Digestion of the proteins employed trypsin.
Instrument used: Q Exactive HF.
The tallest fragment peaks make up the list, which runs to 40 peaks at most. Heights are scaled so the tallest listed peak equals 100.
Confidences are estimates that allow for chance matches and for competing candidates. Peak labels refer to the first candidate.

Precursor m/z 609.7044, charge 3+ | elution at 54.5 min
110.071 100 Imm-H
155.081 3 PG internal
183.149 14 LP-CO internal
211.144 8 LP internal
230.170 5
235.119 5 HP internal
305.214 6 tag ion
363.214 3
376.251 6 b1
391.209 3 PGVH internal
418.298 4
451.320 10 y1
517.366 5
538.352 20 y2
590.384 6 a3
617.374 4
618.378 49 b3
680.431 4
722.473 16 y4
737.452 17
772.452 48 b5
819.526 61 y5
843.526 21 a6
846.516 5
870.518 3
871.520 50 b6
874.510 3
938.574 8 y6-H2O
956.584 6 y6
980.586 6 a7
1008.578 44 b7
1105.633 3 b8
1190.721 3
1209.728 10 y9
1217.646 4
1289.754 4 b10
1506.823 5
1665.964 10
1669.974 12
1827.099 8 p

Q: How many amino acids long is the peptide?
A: Residue count: 12.

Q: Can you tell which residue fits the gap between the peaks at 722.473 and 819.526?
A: They sit 97.053 apart, and that matches proline (P) (residue mass 97.053).

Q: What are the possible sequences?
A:
1) [TMTpro]-AELPGVHPLASK[TMTpro] [almost certain, 99%]

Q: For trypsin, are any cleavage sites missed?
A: Count: 0.

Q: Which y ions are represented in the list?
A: y1, y2, y4, y5, y6 and y9.

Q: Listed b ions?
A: b1, b3, b5, b6, b7, b8 and b10.